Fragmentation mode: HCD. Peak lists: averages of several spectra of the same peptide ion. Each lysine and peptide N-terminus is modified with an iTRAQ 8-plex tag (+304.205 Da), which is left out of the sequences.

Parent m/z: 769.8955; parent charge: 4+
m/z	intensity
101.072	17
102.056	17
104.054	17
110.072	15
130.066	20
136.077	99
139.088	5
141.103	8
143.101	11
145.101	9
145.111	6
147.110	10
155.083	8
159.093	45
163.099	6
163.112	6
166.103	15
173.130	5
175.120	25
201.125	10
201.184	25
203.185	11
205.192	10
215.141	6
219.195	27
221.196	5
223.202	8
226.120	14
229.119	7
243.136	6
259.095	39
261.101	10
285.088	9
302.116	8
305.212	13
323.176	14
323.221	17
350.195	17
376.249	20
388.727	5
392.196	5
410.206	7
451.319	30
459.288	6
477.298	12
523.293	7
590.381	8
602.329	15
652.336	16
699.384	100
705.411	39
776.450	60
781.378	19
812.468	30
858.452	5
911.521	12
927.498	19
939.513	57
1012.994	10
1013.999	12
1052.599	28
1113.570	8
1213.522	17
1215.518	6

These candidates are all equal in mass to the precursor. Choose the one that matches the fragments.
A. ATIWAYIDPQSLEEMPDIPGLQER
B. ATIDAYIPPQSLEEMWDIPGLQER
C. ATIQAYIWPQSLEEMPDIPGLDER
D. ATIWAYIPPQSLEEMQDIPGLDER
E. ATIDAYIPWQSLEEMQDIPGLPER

Answer: B (ATIDAYIPPQSLEEMWDIPGLQER). Count the b and y ions that match: 10 for A, 15 for B, 4 for C, 5 for D and 9 for E.

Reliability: almost certain, 99%
Assignments: 699.38 is y(6); 136.08 is imm Y; 776.45 is b(5); 939.51 is b(6); 159.09 is imm W; 259.10 is int. EE; 705.41 is b(4); 812.47 is y(7); 1052.60 is b(7); 175.12 is y(1); 376.25 is b(1); 927.50 is y(8); 350.20 is y(6)++; 104.05 is imm M; 101.07 is imm Q; 102.06 is imm E; 652.34 is int. PPQSLE; 602.33 is y(5); 226.12 is int. PQ; 323.18 is int. PPQ; 305.21 is tag ion; 477.30 is b(2); 911.52 is a(6); 1012.99 is y(17)++; 201.13 is int. SL; 1113.57 is y(9); 590.38 is b(3); 155.08 is int. PG; 302.12 is int. WD; 229.12 is int. ID; 410.21 is int. PPQS; 523.29 is int. PPQSL; 459.29 is b(2)-H2O; 243.14 is int. LE; 215.14 is int. TI; 173.13 is int. SL-CO